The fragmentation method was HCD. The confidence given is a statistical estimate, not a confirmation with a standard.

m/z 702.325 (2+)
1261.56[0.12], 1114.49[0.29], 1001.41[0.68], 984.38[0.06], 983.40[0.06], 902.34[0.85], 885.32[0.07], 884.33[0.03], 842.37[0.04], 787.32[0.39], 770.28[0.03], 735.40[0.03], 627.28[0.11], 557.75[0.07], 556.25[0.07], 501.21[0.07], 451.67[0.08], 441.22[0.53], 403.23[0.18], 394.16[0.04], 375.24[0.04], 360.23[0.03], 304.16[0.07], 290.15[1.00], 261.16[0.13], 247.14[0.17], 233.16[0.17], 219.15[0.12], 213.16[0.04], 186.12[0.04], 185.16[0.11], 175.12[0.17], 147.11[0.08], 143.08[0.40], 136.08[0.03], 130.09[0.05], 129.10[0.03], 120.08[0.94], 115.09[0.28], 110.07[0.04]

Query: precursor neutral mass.
1402.635 Da, found by subtracting 1.00728 from the m/z and multiplying the difference by 2.

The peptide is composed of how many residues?
11 amino acid residues.

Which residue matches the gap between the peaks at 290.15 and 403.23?
For a gap of 113.08, the match is leucine or isoleucine (L/I), with residue mass 113.08.

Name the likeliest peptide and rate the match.
(+43.01)-VFLVDC(+57.02)ADHER (0.99)

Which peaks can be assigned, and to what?
110.07: immonium H
115.09: a1
120.08: immonium F
143.08: b1
175.12: y1
185.16: internal LV-CO
213.16: internal LV
233.16: internal FL-CO
261.16: internal FL
290.15: b2
304.16: y2
360.23: internal FLV
375.24: a3
394.16: y6²⁺
403.23: b3
441.22: y3
451.67: y7²⁺
501.21: y8²⁺
556.25: y4
557.75: y9²⁺
627.28: y5
770.28: y6-NH3
787.32: y6
884.33: y7-H2O
885.32: y7-NH3
902.34: y7
983.40: y8-H2O
984.38: y8-NH3
1001.41: y8
1114.49: y9
1261.56: y10

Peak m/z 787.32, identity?
Peak at m/z 787.32, assigned y6: the last 6 residues (CADHER), charge 1+.

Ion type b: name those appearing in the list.
b1, b2 and b3.